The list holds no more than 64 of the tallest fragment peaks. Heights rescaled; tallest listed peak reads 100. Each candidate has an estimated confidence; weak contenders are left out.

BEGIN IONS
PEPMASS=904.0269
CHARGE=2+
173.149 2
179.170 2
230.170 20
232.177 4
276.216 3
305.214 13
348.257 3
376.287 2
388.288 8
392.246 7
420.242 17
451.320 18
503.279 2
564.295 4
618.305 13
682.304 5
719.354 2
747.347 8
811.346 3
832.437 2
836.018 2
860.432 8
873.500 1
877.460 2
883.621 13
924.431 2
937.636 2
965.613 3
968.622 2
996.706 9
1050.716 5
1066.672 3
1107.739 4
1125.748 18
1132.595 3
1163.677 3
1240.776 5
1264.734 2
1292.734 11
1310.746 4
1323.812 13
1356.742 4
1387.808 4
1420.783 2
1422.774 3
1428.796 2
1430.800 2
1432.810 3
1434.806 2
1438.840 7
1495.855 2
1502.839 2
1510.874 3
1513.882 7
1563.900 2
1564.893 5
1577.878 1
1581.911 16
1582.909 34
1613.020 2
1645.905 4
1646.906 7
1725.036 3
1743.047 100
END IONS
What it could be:
  [TMTpro]-DM[Oxidation]DELK[TMTpro]K[TMTpro] | near certain
Modified residues: a TMTpro tag on the N-terminus, oxidation on M2, a TMTpro tag on K6 and a TMTpro tag on K7; Molecular formula: C60[13C]21H138N12[15N]6O24S; Share of listed intensity explained: 38%; Backbone bonds with an ion: 6 of 6; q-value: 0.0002; Species: Mus musculus; Residues whose order the peaks leave open: none
Interpreted peaks: y1 (451.32) | y4 (1125.75) | b1 (420.24) | whole tag (305.21) | y6-CH4SO (1323.81) | b3-CH4SO (618.31) | y2 (883.62) | b6-CH4SO (1292.73) | y3 (996.71) | b4-CH4SO (747.35) | b5-CH4SO (860.43) | a1 (392.25) | y5 (1240.78) | b3 (682.30) | b6 (1356.74) | y4-H2O (1107.74) | y6 (1387.81) | b4 (811.35) | b5 (924.43) | b2-CH4SO (503.28)

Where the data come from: Sample species: Mus musculus. Experimental condition: strain: C57BL/6J; genotype: wild type; mixed in run: ages 6, 15, 24 and 30 months. Enzyme used for proteolysis: trypsin. Data acquired on Orbitrap Fusion Lumos.